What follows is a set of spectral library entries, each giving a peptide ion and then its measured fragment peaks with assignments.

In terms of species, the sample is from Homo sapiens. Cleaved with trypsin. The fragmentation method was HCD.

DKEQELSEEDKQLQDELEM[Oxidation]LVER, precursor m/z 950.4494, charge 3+
101.071 = 343 (imm Q)
104.053 = 270 (imm M)
110.072 = 246
120.081 = 366
129.102 = 679
136.076 = 387
137.116 = 119
147.113 = 256
159.092 = 257
171.113 = 119
175.119 = 432 (y1+)
185.127 = 124
226.118 = 352 (b2-H2O+)
227.102 = 218 (b2-NH3+)
227.175 = 125
244.129 = 414 (b2+)
260.087 = 219
304.161 = 265 (y2+)
355.160 = 230 (b3-H2O+)
373.171 = 306 (b3+)
402.161 = 120
630.270 = 247 (b5+)
707.347 = 118
730.326 = 242 (b12++)
730.833 = 378 (b12++ isotope)
743.353 = 291 (b6+)
786.870 = 346 (b13++)
792.389 = 121 (y6+)
793.386 = 183
823.916 = 280 (y13++)
825.973 = 242
830.385 = 125 (b7+)
845.962 = 117
850.896 = 207 (b14++)
851.403 = 240 (b14++ isotope)
905.470 = 299 (y7+)
908.412 = 279 (b15++)
908.911 = 346 (b15++ isotope)
912.438 = 286
929.118 = 979 (prec-CH4SO+++)
936.090 = 208
939.549 = 309
944.453 = 253 (prec-H2O+++)
944.785 = 999 (prec-NH3+++)
945.960 = 223 (y15++)
1010.975 = 220
1034.519 = 177 (y8+)
1053.996 = 409 (y17++)
1054.999 = 575
1075.591 = 316
1089.857 = 198
1110.529 = 342 (y18++)
1134.548 = 149
1149.543 = 283 (y9+)
1150.556 = 368 (y9+ isotope)
1175.052 = 230 (y19++)
1203.493 = 226 (b10+)
1230.574 = 214 (y20-NH3++)
1239.076 = 304 (y20++)
1277.604 = 465 (y10+)
1303.601 = 262 (y21++)
1331.582 = 192 (b11+)
1390.678 = 228 (y11+)
1414.664 = 199
Confidence in the match: secure, 99%

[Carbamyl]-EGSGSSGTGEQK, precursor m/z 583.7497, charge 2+
129.103 = 325 (y1-H2O+)
130.086 = 171 (y1-NH3+)
145.061 = 895 (a1+)
147.113 = 332 (y1+)
169.061 = 101 (internal GE-H2O)
173.056 = 999 (b1+)
175.119 = 176
184.072 = 111
187.072 = 155 (internal GE)
214.082 = 93
221.129 = 125
230.078 = 371 (b2+)
240.134 = 99
248.161 = 270
249.123 = 191
251.150 = 95
254.077 = 106
256.093 = 102
257.162 = 163 (y2-H2O+)
258.145 = 360 (y2-NH3+)
267.109 = 153
271.104 = 145
275.172 = 340 (y2+)
282.072 = 110
289.114 = 117 (a3+)
295.104 = 130
299.099 = 144 (b3-H2O+)
313.115 = 146
317.110 = 118 (b3+)
318.144 = 153
335.193 = 410
339.093 = 106
341.220 = 120
356.121 = 117 (b4-H2O+)
386.203 = 116 (y3-H2O+)
419.189 = 91
436.242 = 179
461.237 = 361 (y4+)
562.284 = 256 (y5+)
565.299 = 172
601.296 = 216 (y6-H2O+)
619.306 = 542 (y6+)
688.328 = 150 (y7-H2O+)
706.338 = 656 (y7+)
757.340 = 98
775.357 = 145 (y8-H2O+)
793.370 = 421 (y8+)
832.379 = 186 (y9-H2O+)
850.392 = 545 (y9+)
937.419 = 183 (y10+)
976.416 = 228
994.424 = 661
Confidence in the match: secure, 99%

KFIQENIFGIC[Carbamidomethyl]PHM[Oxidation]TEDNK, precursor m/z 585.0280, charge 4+
101.071 = 79 (imm Q)
102.055 = 81 (imm E)
103.054 = 44
110.071 = 142 (imm H)
120.081 = 999 (imm F)
129.102 = 394 (y1-H2O+)
130.086 = 105 (y1-NH3+)
131.117 = 32
133.043 = 229 (imm C(cam))
136.075 = 227
143.117 = 119 (internal GI-CO)
147.112 = 108 (y1+)
151.138 = 31
171.112 = 45 (internal GI)
175.118 = 44
183.112 = 67
183.149 = 118
185.164 = 91
192.937 = 33
199.180 = 104
201.123 = 33
211.143 = 40
212.102 = 36
213.159 = 33
226.117 = 73
227.175 = 42
233.164 = 31
235.107 = 33
235.118 = 40 (internal PH)
240.133 = 35
241.081 = 40
242.149 = 97 (internal IQ)
244.128 = 36 (y2-NH3+)
261.154 = 179 (y2+)
269.470 = 31
320.692 = 33
331.142 = 30 (internal GIC[Carbamidomethyl])
389.253 = 104 (b3+)
445.685 = 89 (y7++)
494.213 = 39 (y8++)
500.285 = 36 (b4-NH3+)
517.311 = 84 (b4+)
542.227 = 32 (y9-CH4SO++)
543.323 = 115
574.227 = 79 (y9++)
619.354 = 43
629.328 = 36 (b5-NH3+)
630.216 = 40
636.379 = 41
640.375 = 111
646.354 = 42 (b5+)
659.280 = 45 (y11++)
659.383 = 46
689.308 = 77 (y6-CH4SO+)
743.369 = 187 (b6-NH3+)
753.306 = 78 (y6+)
760.397 = 202 (b6+)
771.506 = 71
873.482 = 34 (b7+)
890.364 = 37 (y7+)
923.418 = 154 (y8-CH4SO+)
981.640 = 30
987.416 = 157 (y8+)
1304.256 = 36
Confidence in the match: secure, 99%